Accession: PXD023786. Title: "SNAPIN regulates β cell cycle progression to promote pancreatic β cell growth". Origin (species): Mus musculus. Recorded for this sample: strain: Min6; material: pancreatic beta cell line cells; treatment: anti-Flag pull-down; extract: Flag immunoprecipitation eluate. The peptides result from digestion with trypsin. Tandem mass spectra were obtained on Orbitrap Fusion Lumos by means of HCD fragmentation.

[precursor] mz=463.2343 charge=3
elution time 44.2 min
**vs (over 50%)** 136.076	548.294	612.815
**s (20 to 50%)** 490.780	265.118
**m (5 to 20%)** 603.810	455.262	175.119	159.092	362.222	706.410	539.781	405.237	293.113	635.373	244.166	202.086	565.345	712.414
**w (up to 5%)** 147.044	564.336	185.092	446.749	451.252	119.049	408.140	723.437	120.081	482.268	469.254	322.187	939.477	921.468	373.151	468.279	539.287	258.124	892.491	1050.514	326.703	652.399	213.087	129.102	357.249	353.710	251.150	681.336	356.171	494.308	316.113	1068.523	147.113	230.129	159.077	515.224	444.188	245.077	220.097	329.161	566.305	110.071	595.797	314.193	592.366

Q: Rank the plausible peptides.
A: YEDAWAALHRR 99%

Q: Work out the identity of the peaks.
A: imm. Y = 136.08 | y9 2+ = 548.29 | y10 2+ = 612.82 | y8 2+ = 490.78 | a2 = 265.12 | y10-H2O 2+ = 603.81 | y7 2+ = 455.26 | y1 = 175.12 | imm. W = 159.09 | y6 2+ = 362.22 | y6-NH3 = 706.41 | y9-NH3 2+ = 539.78 | b2 = 293.11 | y5-NH3 = 635.37 | y4-NH3 = 564.34 | y7-NH3 2+ = 446.75 | y3-NH3 = 451.25 | b3 = 408.14 | y6 = 723.44 | y8-NH3 2+ = 482.27 | internal ALH = 322.19 | internal DAW = 373.15 | y3 = 468.28 | y9-H2O 2+ = 539.29 | internal AW = 258.12 | y7-NH3 = 892.49 | y5 2+ = 326.70 | y5 = 652.40 | y6-NH3 2+ = 353.71 | internal LH = 251.15 | internal EDA = 316.11 | internal AW-CO = 230.13 | internal DAWA = 444.19 | internal ED = 245.08 | internal AWA = 329.16 | imm. H = 110.07 | y2-NH3 = 314.19

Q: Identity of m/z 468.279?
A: The peak at m/z 468.279 comes from y3, that is, the last 3 residues (HRR), charge 1+.

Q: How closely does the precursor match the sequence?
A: The computed m/z is 463.2337; the error is therefore +1.3 ppm.